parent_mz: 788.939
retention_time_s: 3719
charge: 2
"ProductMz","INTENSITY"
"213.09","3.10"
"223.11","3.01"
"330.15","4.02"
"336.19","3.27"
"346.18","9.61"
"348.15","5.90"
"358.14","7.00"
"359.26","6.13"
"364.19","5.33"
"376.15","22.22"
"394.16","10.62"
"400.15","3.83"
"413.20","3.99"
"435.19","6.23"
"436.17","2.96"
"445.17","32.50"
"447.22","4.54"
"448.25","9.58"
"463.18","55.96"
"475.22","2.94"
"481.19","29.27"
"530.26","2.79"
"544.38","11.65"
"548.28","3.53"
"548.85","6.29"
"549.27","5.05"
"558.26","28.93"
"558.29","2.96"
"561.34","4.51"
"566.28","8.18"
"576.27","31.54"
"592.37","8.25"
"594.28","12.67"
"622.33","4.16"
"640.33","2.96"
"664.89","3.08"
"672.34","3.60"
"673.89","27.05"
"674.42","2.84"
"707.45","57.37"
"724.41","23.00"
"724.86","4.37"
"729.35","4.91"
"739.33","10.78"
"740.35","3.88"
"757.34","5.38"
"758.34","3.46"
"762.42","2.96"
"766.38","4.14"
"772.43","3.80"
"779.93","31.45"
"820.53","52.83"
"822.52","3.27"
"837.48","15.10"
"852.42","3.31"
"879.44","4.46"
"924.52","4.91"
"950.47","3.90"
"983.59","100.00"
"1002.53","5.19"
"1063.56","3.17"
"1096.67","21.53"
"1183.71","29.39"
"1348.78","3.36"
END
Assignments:
m/z 983.59: y(7)
m/z 707.45: y(5)
m/z 463.18: b(4)-H2O
m/z 820.53: y(6)
m/z 576.27: b(5)-H2O
m/z 779.93: precursor-H2O 2+
m/z 1183.71: y(9)
m/z 481.19: b(4)
m/z 673.89: y(10) 2+
m/z 724.41: y(11) 2+
m/z 376.15: b(3)-H2O
m/z 1096.67: y(8)
m/z 594.28: b(5)
m/z 544.38: y(4)
m/z 739.33: b(6)-H2O
m/z 394.16: b(3)
m/z 346.18: int. YSI-H2O
m/z 448.25: int. YK[+57.0215]V
m/z 592.37: y(9) 2+
m/z 566.28: a(5)
m/z 548.85: y(8) 2+
m/z 359.26: y(3)
m/z 757.34: b(6)
m/z 364.19: int. YSI
m/z 729.35: a(6)
m/z 561.34: int. IYK[+57.0215]V
m/z 852.42: b(7)-H2O
m/z 213.09: b(2)-H2O
m/z 664.89: y(10)-H2O 2+
Candidates:
#1 ETYSIYIYK[+57.0215]VLK - 90%
Monoisotopic mass: 1575.8548 Da | Cleavages seen: 9 of 11 | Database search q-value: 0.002 | Measured neutral mass: 1575.863 Da

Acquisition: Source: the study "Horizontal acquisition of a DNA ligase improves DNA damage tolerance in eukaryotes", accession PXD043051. Sample: Adineta vaga. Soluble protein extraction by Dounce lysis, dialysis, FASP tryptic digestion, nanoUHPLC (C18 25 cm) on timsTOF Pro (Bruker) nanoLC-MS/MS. Recorded for this sample: material: whole animal soluble protein extract. Enzyme: trypsin. Instrument: timsTOF Pro.